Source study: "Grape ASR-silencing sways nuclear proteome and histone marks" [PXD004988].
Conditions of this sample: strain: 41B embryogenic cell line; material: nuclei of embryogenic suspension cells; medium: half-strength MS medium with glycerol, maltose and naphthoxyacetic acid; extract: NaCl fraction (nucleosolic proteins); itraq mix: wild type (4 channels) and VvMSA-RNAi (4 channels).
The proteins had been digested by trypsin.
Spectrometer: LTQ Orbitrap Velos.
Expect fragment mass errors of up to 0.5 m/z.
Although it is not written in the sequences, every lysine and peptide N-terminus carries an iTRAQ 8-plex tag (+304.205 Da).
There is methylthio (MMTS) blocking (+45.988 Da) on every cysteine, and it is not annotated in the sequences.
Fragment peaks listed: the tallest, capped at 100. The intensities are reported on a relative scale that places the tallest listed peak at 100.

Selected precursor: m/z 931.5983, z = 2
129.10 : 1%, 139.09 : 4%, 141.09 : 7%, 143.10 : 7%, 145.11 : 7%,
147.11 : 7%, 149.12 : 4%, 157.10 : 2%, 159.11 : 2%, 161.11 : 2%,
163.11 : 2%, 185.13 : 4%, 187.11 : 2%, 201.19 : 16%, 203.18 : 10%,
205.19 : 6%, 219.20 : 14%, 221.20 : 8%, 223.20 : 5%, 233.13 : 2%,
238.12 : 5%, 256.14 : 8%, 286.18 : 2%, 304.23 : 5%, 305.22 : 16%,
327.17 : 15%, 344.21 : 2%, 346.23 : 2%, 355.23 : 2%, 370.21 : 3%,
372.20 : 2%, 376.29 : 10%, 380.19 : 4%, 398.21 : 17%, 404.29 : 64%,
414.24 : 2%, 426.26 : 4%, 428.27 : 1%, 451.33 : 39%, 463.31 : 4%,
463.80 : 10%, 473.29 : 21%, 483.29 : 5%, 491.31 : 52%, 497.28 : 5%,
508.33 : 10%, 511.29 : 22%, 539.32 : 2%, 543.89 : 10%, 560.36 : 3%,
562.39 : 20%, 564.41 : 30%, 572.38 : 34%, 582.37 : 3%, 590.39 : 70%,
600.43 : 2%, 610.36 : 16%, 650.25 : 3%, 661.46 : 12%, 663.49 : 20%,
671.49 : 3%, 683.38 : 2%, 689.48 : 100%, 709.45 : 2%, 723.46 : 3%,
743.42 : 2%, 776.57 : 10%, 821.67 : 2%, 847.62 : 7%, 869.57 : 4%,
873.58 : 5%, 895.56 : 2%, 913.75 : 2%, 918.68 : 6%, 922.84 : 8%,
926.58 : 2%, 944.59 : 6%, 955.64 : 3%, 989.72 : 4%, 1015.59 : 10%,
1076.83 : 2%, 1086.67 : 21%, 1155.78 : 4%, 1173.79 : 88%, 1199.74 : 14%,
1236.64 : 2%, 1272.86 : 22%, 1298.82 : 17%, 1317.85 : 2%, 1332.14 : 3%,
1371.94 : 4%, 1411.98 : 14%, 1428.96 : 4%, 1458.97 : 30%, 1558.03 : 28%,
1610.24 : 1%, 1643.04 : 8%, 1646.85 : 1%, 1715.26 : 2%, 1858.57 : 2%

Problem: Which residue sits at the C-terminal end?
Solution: It is lysine (K).

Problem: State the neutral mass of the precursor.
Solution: 1861.182 Da; that is (m/z − 1.00728) times 2.

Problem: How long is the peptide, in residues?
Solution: The peptide is 13 residues long.

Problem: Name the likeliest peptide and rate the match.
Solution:
- VSVVPSAAALVIK: 0.99

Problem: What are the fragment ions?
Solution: y1 at 451.33 | y2 at 564.41 | y3 at 663.49 | y4 at 776.57 | y5 at 847.62 | y6 at 918.68 | y7 at 989.72 | y8 at 1076.83 | y9 at 1173.79 | y10 at 1272.86 | y11 at 1371.94 | y12 at 1458.97 | b1 at 404.29 | b2 at 491.31 | b3 at 590.39 | b4 at 689.48 | b6 at 873.58 | b7 at 944.59 | b8 at 1015.59 | b9 at 1086.67 | b10 at 1199.74 | b11 at 1298.82 | b12 at 1411.98 | y9-H2O at 1155.78 | b2-H2O at 473.29 | b3-H2O at 572.38 | b4-H2O at 671.49 | b7-H2O at 926.58 | a1 at 376.29 | a2 at 463.31 | a3 at 562.39 | a4 at 661.46 | precursor-H2O++ at 922.84